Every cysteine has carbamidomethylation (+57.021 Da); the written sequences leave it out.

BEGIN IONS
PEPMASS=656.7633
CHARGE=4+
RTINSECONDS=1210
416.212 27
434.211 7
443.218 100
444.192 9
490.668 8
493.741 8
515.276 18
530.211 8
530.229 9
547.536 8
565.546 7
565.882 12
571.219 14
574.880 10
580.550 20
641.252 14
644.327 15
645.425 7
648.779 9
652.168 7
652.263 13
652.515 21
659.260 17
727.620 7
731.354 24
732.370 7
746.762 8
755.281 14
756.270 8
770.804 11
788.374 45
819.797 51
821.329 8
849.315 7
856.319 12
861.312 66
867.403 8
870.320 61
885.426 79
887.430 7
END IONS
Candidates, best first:
1. REEDEPEERS[+79.9663]GDETPGSEVPGDK (confidence 99%)
Mods: phosphorylation on S10
Chemical formula: C101H159N30O50P
Monoisotopic mass: 2623.0559 Da
Share of listed intensity explained: 80%
Bonds covered: 9 of 22
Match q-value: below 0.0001
Neutral mass: 2623.024 Da
Stretches of unproven order: R1-E5, P6-D12, P20-K23
Ions assigned:
416.212 → y(4)
434.211 → y(9)-H2O 2+
443.218 → y(9) 2+
493.741 → y(10) 2+
515.276 → y(5)
580.550 → b(14) 3+
641.252 → b(5)-H2O
644.327 → y(6)
648.779 → b(11)-H3PO4 2+
652.263 → prec-H2O 4+
652.515 → prec-NH3 4+
659.260 → b(5)
731.354 → y(7)
746.762 → b(12)-NH3 2+
755.281 → b(12) 2+
770.804 → b(13)-H3PO4 2+
788.374 → y(8)
819.797 → b(13) 2+
821.329 → b(14)-H3PO4 2+
861.312 → b(14)-H2O 2+
870.320 → b(14) 2+
885.426 → y(9)

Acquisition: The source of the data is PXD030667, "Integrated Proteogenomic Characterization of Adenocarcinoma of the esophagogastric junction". The biological source of the sample is Homo sapiens. Proteolysis: trypsin. Acquisition was done on autoflex.